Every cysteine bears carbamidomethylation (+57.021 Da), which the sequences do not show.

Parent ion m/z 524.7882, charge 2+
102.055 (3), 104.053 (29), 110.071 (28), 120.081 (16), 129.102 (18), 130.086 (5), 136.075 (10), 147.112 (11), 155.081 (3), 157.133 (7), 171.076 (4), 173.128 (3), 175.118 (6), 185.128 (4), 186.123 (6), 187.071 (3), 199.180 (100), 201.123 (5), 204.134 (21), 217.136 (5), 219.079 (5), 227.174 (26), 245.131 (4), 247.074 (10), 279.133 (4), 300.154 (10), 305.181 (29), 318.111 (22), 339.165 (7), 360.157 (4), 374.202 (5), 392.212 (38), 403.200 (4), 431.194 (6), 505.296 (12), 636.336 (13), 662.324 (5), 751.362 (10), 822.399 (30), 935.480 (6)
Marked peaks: 147.11 -> y1, 204.13 -> y2, 305.18 -> y3, 392.21 -> y4, 505.30 -> y5, 636.34 -> y6, 751.36 -> y7, 822.40 -> y8, 935.48 -> y9, 227.17 -> b2, 129.10 -> y1-H2O, 130.09 -> y1-NH3, 186.12 -> y2-H2O, 374.20 -> y4-H2O, 199.18 -> a2, 157.13 -> internal LA-CO, 173.13 -> internal LS-CO, 185.13 -> internal LA, 187.07 -> internal AD, 201.12 -> internal LS, 217.14 -> internal ML-CO, 219.08 -> internal DM-CO, 245.13 -> internal ML, 247.07 -> internal DM, 300.15 -> internal LAD, 318.11 -> internal ADM, 360.16 -> internal DML, 431.19 -> internal LADM, 104.05 -> imm(M)
Interpretation: LLADMLSTGK
Estimated confidence: 0.99
Modifications: none
Molecular formula: C45H81N11O15S
Mass error: -1.5 ppm
Bonds covered: 9 of 9
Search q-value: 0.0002
Order taken from the database: none

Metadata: The sample was obtained from Rattus norvegicus. Sample details: method: nanoLC-MS/MS, data-dependent acquisition, label-free. The digestion used trypsin.